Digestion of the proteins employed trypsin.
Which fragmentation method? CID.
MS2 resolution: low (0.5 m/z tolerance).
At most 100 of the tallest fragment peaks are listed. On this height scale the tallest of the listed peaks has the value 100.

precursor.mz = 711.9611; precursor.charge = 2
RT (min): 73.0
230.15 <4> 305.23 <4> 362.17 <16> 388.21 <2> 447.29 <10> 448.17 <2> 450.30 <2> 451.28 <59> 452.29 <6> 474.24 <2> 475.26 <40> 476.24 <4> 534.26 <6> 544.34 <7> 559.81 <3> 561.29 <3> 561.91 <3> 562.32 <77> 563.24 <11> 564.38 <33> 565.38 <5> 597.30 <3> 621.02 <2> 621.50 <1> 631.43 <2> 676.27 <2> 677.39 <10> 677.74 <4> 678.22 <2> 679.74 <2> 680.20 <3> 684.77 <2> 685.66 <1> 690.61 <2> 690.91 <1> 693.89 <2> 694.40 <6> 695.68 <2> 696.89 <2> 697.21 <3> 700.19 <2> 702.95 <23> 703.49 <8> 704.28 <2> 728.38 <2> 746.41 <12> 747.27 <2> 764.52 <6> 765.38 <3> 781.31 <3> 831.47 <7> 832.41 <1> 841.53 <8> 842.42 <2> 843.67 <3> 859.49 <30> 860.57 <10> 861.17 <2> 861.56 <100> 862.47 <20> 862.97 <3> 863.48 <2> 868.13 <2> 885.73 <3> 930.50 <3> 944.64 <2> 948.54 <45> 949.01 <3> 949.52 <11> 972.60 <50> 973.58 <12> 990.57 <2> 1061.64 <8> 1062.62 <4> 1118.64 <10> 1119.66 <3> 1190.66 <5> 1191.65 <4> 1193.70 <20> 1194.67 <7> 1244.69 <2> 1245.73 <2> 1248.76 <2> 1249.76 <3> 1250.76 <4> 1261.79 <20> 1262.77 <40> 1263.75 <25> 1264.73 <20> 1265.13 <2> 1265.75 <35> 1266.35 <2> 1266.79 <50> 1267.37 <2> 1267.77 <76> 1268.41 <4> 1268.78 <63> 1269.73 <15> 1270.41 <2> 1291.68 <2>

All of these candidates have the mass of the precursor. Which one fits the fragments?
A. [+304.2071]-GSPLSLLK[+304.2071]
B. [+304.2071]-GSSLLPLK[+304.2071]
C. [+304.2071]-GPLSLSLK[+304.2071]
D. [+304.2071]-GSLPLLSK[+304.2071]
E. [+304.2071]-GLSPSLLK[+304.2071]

E
b and y ions with a match: 9 for A, 7 for B, 7 for C, 8 for D and 13 for E.

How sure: 99%
Peak assignments:
- b_1, 362.17
- a_2, 447.29
- y_1, 451.28
- y_1 M+1, 452.29
- b_2, 475.26
- b_2 M+1, 476.24
- a_3, 534.26
- b_3-H2O, 544.34
- b_3, 562.32
- b_3 M+1, 563.24
- y_2, 564.38
- y_2 M+1, 565.38
- y_3, 677.39
- prec-H2O++, 702.95
- b_5-H2O, 728.38
- b_5, 746.41
- b_5 M+1, 747.27
- y_4, 764.52
- y_4 M+1, 765.38
- a_6, 831.47
- b_6-H2O, 841.53
- b_6-H2O M+1, 842.42
- b_6, 859.49
- b_6 M+1, 860.57
- y_5, 861.56
- y_5 M+1, 862.47
- y_6-H2O, 930.50
- y_6, 948.54
- b_7, 972.60
- b_7 M+1, 973.58
- y_7, 1061.64
- y_7 M+1, 1062.62